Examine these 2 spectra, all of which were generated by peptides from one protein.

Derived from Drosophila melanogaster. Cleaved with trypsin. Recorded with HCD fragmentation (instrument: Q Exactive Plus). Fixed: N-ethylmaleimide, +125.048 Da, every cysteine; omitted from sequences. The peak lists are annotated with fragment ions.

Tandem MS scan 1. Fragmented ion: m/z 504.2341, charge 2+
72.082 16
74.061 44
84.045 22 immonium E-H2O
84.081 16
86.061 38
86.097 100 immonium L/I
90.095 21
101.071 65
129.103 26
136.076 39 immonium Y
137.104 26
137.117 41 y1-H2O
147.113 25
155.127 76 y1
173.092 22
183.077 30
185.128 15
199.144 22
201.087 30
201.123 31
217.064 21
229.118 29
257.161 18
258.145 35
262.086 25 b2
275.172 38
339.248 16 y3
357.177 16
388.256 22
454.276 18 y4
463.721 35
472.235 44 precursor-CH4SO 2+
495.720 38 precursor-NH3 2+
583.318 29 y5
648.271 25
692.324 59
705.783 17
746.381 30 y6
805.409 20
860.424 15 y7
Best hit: M(+15.99)NYEDAIK(+8.01) (prob. 0.99)

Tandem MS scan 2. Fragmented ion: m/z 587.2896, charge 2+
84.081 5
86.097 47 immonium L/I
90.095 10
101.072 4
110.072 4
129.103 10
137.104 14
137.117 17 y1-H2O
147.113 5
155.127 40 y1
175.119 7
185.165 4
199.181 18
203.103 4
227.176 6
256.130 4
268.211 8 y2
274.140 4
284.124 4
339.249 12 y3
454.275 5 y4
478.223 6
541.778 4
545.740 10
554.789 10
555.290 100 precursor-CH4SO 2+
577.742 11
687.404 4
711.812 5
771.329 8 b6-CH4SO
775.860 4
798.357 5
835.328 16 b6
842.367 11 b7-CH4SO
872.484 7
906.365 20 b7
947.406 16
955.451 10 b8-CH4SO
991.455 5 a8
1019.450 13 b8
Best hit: R(+10.01)M(+15.99)NYEDAIK(+8.01) (prob. 0.99)

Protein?
Asparagine--tRNA ligase, cytoplasmic (AsnRS, Q9V434).

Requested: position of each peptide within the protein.
RMNYEDAIK (400-408), MNYEDAIK (401-408).

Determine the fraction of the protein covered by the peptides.
The sequence coverage is 9 of 558 residues, equal to 2%.